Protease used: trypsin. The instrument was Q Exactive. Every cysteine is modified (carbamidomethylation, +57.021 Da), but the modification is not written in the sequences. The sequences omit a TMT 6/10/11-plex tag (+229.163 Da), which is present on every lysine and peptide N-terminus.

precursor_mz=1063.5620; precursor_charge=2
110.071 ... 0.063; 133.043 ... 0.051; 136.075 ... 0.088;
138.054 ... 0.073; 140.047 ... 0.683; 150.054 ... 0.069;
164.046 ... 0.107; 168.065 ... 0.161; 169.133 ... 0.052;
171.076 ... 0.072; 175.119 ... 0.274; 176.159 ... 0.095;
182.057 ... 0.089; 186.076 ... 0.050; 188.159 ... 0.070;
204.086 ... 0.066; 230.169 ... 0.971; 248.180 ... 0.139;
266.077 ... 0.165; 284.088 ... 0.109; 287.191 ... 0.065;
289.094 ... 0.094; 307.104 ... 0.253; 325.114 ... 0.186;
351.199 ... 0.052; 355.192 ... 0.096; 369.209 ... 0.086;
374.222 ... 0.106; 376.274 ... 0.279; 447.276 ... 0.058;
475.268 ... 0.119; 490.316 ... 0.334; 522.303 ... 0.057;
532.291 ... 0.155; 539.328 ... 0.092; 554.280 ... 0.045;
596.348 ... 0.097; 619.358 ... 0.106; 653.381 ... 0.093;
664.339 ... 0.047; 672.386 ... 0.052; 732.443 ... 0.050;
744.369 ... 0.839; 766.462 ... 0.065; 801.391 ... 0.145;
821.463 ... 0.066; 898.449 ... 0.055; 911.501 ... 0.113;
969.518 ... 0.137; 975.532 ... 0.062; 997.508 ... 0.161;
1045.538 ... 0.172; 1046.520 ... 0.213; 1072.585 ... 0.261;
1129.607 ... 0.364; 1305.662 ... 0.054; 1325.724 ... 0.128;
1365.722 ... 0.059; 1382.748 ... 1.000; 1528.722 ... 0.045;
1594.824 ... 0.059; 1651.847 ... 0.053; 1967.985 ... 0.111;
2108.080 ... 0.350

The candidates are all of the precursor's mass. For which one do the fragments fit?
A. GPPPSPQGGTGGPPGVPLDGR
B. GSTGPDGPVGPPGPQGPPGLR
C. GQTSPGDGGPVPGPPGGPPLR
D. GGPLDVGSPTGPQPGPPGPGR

Selected: B, GSTGPDGPVGPPGPQGPPGLR. Matched fragment ions of the b and y series: 2 for A, 20 for B, 5 for C and 2 for D.

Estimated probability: 99%
Identified fragments: 175.12 is y1 | 230.17 is tag ion | 287.19 is b1 | 351.20 is int(PVGP) | 374.22 is b2 | 447.28 is a3 | 475.27 is b3 | 522.30 is y5-NH3 | 532.29 is b4 | 539.33 is y5 | 596.35 is y6 | 744.37 is b6 | 801.39 is b7 | 821.46 is y8 | 898.45 is b8 | 969.52 is a9 | 975.53 is y10 | 997.51 is b9 | 1072.59 is y11 | 1129.61 is y12 | 1305.66 is b13 | 1325.72 is y14 | 1365.72 is y15-NH3 | 1382.75 is y15 | 1594.82 is y17 | 1651.85 is y18